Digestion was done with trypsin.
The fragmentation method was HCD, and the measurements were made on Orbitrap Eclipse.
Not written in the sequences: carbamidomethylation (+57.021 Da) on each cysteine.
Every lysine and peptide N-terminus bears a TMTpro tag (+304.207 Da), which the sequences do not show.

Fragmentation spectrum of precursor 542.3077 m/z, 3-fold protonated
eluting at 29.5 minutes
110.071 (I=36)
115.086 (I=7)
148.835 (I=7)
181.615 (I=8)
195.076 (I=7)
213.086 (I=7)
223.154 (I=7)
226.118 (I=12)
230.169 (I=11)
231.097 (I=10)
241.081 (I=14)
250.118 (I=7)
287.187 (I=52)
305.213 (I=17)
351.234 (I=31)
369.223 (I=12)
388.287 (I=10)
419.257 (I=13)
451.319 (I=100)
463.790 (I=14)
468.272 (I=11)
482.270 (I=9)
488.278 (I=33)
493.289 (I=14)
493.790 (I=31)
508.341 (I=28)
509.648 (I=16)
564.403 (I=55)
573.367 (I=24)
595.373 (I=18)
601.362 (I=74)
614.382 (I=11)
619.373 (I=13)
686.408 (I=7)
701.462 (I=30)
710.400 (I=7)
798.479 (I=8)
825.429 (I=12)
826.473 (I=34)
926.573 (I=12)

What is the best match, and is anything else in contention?
NS[Phospho]LPQHLK
Posterior probability: 0.99

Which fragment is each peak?
  110.071 immonium H
  226.118 internal-PQ
  305.213 intact tag
  351.234 y3++
  419.257 b1
  451.319 y1
  463.790 y5++
  482.270 b6-H3PO4++
  488.278 b2-H3PO4
  509.648 prec-H3PO4+++
  564.403 y2
  601.362 b3-H3PO4
  701.462 y3
  826.473 b5-H3PO4
  926.573 y5